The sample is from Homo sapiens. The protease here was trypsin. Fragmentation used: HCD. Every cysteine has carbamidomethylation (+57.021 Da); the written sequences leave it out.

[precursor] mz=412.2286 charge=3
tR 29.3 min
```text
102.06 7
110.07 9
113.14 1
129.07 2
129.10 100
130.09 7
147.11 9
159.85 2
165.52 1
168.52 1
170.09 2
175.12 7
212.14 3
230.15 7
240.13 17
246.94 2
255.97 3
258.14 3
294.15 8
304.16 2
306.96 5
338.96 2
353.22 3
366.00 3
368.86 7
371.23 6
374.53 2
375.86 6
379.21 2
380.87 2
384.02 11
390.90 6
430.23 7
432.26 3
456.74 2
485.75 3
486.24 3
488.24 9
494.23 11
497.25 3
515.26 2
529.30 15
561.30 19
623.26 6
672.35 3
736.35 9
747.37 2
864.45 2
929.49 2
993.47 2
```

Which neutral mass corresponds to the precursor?
1233.664 Da, i.e. (m/z − 1.00728) × 3.

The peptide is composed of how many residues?
It has 10 residues.

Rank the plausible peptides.
LKEKLEAEM[Oxidation]K
Reliability: secure, 99%
Other possibilities: none close

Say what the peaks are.
E immonium: 102.06
y1-H2O: 129.10
y1-NH3: 130.09
y1: 147.11
y2-CH4SO: 230.15
y2: 294.15
b3-H2O: 353.22
b3: 371.23
y9+++: 374.53
p-CH4SO+++: 390.90
y4-CH4SO: 430.23
y8-H2O++: 488.24
y4: 494.23
y8++: 497.25
y9-CH4SO++: 529.30
y9++: 561.30
y5: 623.26
y6-CH4SO: 672.35
y6: 736.35
y7: 864.45
y8-CH4SO: 929.49
y8: 993.47